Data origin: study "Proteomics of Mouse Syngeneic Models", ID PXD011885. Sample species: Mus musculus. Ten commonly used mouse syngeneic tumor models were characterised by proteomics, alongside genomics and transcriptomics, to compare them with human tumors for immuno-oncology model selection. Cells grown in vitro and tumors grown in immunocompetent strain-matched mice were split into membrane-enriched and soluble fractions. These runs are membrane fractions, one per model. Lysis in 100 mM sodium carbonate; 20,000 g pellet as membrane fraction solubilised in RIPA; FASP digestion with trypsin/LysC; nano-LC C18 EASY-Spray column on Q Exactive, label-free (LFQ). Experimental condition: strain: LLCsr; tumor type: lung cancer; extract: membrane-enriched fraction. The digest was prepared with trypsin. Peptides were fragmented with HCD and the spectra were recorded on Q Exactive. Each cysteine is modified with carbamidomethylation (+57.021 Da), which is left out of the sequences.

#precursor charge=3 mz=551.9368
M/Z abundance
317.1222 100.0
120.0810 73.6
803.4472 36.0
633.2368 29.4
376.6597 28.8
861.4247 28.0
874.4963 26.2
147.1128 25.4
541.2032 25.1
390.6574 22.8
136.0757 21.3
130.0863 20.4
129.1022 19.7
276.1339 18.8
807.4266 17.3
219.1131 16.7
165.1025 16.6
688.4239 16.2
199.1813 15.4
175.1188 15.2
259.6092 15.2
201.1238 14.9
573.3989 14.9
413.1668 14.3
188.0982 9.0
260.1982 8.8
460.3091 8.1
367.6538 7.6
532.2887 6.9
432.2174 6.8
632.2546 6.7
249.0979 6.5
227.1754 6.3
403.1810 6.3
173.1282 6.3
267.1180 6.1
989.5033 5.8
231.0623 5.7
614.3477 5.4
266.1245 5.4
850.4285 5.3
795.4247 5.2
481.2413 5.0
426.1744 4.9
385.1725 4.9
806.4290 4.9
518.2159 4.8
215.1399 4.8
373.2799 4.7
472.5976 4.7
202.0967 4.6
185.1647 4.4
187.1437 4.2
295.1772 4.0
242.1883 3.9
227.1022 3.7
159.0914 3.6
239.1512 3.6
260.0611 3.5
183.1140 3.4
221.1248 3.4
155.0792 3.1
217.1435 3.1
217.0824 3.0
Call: HQHDDFADDISLLK 99%
Modified residues: none
Explained intensity: 68%
Cleavages seen: 12 of 13
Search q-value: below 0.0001
Species: Mus musculus
Measured neutral mass: 1652.789 Da
Matched peaks: 147.1128 is y1; 260.1982 is y2; 373.2799 is y3; 187.1437 is y3++; 460.3091 is y4; 573.3989 is y5; 688.4239 is y6; 803.4472 is y7; 874.4963 is y8; 266.1245 is b2; 403.1810 is b3; 202.0967 is b3++; 518.2159 is b4; 259.6092 is b4++; 633.2368 is b5; 317.1222 is b5++; 390.6574 is b6++; 426.1744 is b7++; 541.2032 is b9++; 129.1022 is y1-H2O; 130.0863 is y1-NH3; 242.1883 is y2-H2O; 249.0979 is b2-NH3; 385.1725 is b3-H2O; 632.2546 is b11-H2O++; 173.1282 is int IS-CO; 183.1140 is int IS-H2O; 199.1813 is int LL-CO; 201.1238 is int IS; 219.1131 is int FA; 227.1754 is int LL; 231.0623 is int DD; 120.0810 is imm F